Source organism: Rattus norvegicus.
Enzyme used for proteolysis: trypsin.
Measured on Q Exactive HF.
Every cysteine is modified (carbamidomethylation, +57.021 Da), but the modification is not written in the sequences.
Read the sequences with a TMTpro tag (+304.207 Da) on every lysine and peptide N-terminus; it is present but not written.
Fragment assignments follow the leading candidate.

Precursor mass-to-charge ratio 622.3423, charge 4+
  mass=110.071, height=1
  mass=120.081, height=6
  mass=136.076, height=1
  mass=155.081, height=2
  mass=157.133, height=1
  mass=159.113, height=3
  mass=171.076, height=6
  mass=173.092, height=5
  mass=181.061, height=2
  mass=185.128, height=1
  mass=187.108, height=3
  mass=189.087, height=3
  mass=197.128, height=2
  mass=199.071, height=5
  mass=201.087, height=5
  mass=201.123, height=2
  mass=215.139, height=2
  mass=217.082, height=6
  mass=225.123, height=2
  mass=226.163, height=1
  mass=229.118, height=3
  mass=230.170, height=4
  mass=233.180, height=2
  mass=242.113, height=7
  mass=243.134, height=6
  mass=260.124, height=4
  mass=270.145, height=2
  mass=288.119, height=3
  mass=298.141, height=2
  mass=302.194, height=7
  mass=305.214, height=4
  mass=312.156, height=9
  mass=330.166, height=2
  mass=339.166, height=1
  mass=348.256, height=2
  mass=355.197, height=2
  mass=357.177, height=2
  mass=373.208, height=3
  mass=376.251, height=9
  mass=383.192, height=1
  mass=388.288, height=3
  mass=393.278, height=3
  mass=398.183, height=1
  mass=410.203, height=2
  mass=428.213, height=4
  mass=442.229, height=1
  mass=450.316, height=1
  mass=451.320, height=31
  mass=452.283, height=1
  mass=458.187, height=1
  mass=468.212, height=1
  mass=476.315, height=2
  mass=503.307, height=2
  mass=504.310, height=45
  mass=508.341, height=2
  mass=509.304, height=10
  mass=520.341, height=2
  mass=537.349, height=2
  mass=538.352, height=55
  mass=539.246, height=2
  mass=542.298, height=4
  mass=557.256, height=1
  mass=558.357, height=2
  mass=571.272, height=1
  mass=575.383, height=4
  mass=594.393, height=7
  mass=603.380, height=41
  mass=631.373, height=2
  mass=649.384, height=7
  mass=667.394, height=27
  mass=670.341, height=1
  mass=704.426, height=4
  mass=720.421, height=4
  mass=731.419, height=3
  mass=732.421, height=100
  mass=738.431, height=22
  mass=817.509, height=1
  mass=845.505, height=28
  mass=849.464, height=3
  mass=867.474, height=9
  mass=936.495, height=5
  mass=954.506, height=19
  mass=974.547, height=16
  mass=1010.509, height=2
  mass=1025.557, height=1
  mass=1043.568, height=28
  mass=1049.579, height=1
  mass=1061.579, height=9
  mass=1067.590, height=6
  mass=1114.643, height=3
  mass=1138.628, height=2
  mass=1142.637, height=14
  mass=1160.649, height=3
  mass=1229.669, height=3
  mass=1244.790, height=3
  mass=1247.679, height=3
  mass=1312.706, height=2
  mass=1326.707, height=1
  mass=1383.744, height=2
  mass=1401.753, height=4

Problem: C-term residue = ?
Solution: The residue is lysine (K).

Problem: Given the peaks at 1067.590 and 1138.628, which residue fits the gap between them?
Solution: Between the peaks lies a gap of 71.038, matching alanine (A), for which the residue mass is 71.037.

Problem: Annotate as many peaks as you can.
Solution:
b4 732.421
y2 538.352
b2 504.310
b3 603.380
y1 451.320
b5 845.505
b7-H2O 1043.568
y3 667.394
y4 738.431
y6 954.506
b6 974.547
b8-H2O 1142.637
b1 376.251
b7 1061.579
y5 867.474
internal-LES-H2O 312.156
internal-STA-H2O 242.113
y3-H2O 649.384
internal-EL 243.134
y7 1067.590
internal-ES 217.082
internal-ST-H2O 171.076
internal-ES-H2O 199.071
internal-TA 173.092
y6-H2O 936.495
internal-EA 201.087
y4-H2O 720.421
intact tag 305.214
b11-H2O 1401.753
a4 704.426
internal-STA 260.124
a3 575.383
internal-SEA 288.119
y5-H2O 849.464
b8 1160.649
internal-VE 229.118
internal-STAL 373.208
b9-H2O 1229.669
internal-SV-CO 159.113
b9 1247.679
internal-ST 189.087
internal-SV 187.108
y8 1138.628
internal-EL-CO 215.139
internal-LES 330.166
internal-LS 201.123
internal-TA-H2O 155.081
a2 476.315
y2-H2O 520.341
a1 348.256
internal-QVE 357.177
internal-EL-H2O 225.123
y7-H2O 1049.579
y1^2 226.163
internal-QVE-H2O 339.166
internal-AL-CO 157.133
a5 817.509
y10 1326.707
internal-AL 185.128

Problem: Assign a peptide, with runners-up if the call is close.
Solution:
1. AQVELESVSTALSEAESK: 99%

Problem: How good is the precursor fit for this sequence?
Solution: Since the calculated m/z is 622.3425, the error works out to -0.3 ppm.

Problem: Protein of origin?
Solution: Myosin heavy chain 14 (Myh14, A0A8I6A9A3), residues 1347 to 1364.

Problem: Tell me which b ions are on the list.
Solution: b1, b2, b3, b4, b5, b6, b7, b8 and b9.